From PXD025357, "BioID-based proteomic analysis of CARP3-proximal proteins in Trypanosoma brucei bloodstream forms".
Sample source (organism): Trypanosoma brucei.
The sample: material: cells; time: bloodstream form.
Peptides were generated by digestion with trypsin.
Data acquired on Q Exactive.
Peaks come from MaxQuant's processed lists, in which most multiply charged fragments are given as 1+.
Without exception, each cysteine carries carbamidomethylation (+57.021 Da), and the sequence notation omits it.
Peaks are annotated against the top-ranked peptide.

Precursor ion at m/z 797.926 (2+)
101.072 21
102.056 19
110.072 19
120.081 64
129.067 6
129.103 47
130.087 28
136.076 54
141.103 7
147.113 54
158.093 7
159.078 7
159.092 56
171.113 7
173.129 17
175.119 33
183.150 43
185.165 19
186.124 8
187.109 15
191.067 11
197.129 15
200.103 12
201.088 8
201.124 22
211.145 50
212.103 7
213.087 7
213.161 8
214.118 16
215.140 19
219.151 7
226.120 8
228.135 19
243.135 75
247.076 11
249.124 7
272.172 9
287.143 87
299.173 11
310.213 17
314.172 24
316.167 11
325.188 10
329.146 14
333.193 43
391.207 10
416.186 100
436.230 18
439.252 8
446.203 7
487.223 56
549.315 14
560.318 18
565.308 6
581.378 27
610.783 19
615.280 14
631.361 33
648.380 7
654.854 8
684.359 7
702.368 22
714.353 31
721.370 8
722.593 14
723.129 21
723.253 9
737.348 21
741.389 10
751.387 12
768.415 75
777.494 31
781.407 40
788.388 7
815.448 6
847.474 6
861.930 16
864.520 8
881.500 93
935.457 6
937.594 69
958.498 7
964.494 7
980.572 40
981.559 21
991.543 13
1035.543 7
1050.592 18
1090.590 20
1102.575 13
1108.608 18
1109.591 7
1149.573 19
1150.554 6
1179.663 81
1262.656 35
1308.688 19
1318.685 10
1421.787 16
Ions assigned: {"y1": 147.11, "y2": 333.19, "y4": 560.32, "y5": 631.36, "y6": 768.42, "y7": 881.50, "y8": 980.57, "y10": 1179.66, "y11(2+)": 654.85, "y12": 1421.79, "b2": 287.14, "b3": 416.19, "b4": 487.22, "b5": 615.28, "b6": 714.35, "b8": 964.49, "b9": 1035.54, "b10": 1149.57, "b11": 1262.66, "y1-18": 129.10, "y1-17": 130.09, "y2-17": 316.17, "y6-17": 751.39, "internal-VL-28": 185.17, "internal-AQ": 200.10, "internal-EA": 201.09, "internal-VL": 213.16, "internal-LE-28": 215.14, "internal-QV": 228.14, "internal-LE": 243.14, "internal-AQV": 299.17, "internal-LEA": 314.17, "internal-EAQ": 329.15, "internal-LHAN": 436.23, "imm. Q": 101.07, "imm. E": 102.06, "imm. H": 110.07, "imm. W": 159.09}
Putative peptide: [Acetyl]-MLEAQVLHANLWK, 99%
Formula: C73H115N19O19S | Calculated monoisotopic mass: 1593.8337 Da | Bonds covered: 12 of 12 | Organism: Trypanosoma brucei